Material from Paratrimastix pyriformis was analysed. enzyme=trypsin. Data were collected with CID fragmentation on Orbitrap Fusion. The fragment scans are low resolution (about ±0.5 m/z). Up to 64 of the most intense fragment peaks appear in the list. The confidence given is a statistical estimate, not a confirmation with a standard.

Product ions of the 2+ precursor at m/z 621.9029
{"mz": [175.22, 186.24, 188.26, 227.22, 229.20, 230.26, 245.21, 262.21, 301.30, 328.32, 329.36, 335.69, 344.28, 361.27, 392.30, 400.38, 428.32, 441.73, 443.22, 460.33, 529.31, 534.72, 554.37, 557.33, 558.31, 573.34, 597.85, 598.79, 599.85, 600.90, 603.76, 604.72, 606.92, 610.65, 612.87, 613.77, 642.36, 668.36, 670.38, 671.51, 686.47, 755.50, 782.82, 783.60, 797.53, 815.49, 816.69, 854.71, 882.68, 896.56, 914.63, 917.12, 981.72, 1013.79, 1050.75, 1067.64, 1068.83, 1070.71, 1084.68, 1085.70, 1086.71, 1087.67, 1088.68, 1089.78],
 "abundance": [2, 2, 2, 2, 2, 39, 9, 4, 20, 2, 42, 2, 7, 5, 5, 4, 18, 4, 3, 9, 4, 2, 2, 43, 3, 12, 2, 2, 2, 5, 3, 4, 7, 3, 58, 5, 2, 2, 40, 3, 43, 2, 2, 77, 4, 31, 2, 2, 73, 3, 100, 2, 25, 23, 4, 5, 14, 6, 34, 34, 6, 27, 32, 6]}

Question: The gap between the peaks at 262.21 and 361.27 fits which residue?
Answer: A gap of 99.06 fits valine (V), residue mass 99.07.

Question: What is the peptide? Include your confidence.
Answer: [+229.1629]-VVELLVVSR
Conf.: very strong

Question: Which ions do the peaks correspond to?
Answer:
175.22 y1
262.21 y2
361.27 y3
460.33 y4
573.34 y5
686.47 y6
815.49 y7
914.63 y8
329.36 b1
428.32 b2
557.33 b3
670.38 b4
783.60 b5
882.68 b6
981.72 b7
1068.83 b8
245.21 y2-NH3
443.22 y4-NH3
797.53 y7-H2O
896.56 y8-H2O
1050.75 b8-H2O
301.30 a1
400.38 a2
529.31 a3
755.50 a5
612.87 precursor-H2O(2+)
558.31 b3 iso1
671.51 b4 iso1

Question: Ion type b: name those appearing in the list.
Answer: b1, b2, b3, b4, b5, b6, b7 and b8.

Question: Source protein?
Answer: Fatty acyl-CoA synthetase A (PAPYR_5123, A0ABQ8UKW5), residues 266 to 274.